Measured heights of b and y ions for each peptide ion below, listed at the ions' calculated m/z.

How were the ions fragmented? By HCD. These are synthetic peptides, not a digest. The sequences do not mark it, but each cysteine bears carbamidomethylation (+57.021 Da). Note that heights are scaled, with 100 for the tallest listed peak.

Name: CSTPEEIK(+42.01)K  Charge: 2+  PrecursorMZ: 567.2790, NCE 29
147.113; 13 y1
248.070; 23 b2
317.218; 19 y2
349.118; 23 b3
393.224; 28 y6(2+)
430.302; 8 y3
443.748; 10 y7(2+)
559.345; 10 y4
688.388; 9 y5
785.440; 100 y6
886.488; 28 y7
973.520; 10 y8

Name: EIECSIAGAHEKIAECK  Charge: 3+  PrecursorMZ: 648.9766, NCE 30
147.113; 10 y1
243.134; 20 b2
372.177; 4 b3
507.755; 14 y8(2+)
543.274; 4 y9(2+)
571.785; 42 y10(2+)
607.303; 100 y11(2+)
663.845; 41 y12(2+)
707.361; 90 y13(2+)
748.402; 15 y6
787.377; 73 y14(2+)
851.898; 84 y15(2+)
877.445; 15 y7
908.440; 3 y16(2+)
1014.504; 15 y8
1068.478; 4 b10
1085.541; 5 y9
1142.562; 13 y10
1213.599; 14 y11
1326.683; 1 y12

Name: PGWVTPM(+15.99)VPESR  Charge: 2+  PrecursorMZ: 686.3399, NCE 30
155.081; 11 b2
175.119; 4 y1
262.151; 11 y2
341.161; 62 b3
416.205; 11 y7(2+)
440.229; 28 b4
466.729; 8 y8(2+)
488.246; 21 y4
541.277; 17 b5
587.315; 4 y5
609.303; 2 y10(2+)
734.350; 4 y6
785.365; 2 b7
831.403; 100 y7
884.433; 4 b8
932.451; 68 y8
1031.519; 30 y9
1110.529; 2 b10
1217.598; 4 y10
1274.620; 9 y11

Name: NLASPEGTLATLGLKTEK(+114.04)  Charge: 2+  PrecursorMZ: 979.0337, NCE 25
228.134; 43 b2
261.156; 18 y1
299.171; 41 b3
386.203; 44 b4
491.246; 15 y3
619.341; 14 y4
770.368; 13 b8
786.436; 100 y14(2+)
789.446; 36 y6
829.952; 71 y15(2+)
865.470; 54 y16(2+)
902.531; 14 y7
922.012; 25 y17(2+)
954.489; 19 b10
1003.578; 26 y8
1055.537; 12 b11
1074.615; 31 y9
1187.699; 16 y10
1345.769; 21 y12
1571.864; 67 y14
1658.896; 24 y15

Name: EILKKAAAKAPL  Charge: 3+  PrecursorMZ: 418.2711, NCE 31
132.102; 8 y1
229.155; 100 y2
243.134; 8 b2
285.684; 2 y6(2+)
300.192; 17 y3
321.203; 2 y7(2+)
385.250; 17 y8(2+)
428.287; 8 y4
449.298; 24 y9(2+)
477.311; 2 b9(2+)
499.324; 18 y5
505.840; 34 y10(2+)
512.829; 6 b10(2+)
561.356; 4 b11(2+)
562.382; 3 y11(2+)
570.361; 14 y6
612.408; 1 b5
641.398; 8 y7
769.493; 9 y8